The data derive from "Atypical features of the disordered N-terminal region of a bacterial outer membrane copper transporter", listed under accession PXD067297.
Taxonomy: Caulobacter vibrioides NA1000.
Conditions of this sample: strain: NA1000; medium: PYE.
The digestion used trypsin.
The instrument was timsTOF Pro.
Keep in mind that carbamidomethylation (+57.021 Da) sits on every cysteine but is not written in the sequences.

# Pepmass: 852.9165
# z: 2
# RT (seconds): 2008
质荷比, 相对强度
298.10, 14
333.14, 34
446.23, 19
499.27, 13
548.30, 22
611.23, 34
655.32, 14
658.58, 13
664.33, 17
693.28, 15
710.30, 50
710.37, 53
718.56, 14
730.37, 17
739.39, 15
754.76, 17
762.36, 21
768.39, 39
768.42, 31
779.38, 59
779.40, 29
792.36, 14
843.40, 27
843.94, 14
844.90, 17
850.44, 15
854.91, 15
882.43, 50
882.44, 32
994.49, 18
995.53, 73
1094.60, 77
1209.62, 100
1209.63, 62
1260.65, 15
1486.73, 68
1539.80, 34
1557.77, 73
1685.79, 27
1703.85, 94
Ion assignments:
| m/z | ion |
|---|---|
| 333.14 | y3 |
| 611.23 | y5 |
| 710.30 | y6 |
| 655.32 | b7 |
| 768.39 | b8 |
| 882.44 | b9 |
| 995.53 | b10 |
| 1094.60 | b11 |
| 1209.62 | b12 |
| 1486.73 | b14 |
| 1557.77 | b15 |
| 779.40 | b15^2+ |
| 693.28 | y6-NH3 |
Peptide call: RGGPDATINIVDYNAE - 0.99
Modifications: none | Calculated monoisotopic mass: 1703.8115 Da | Precursor error: +4.1 ppm | Cleavages seen: 9 of 15 | From protein: Ubiquinone/menaquinone biosynthesis C-methyltransferase UbiE (ubiE, B8GVY5) | Position in protein: 89-104 | Organism: Caulobacter vibrioides | Peptide ends: one end was not made by the enzyme | Order taken from the database: R1-T7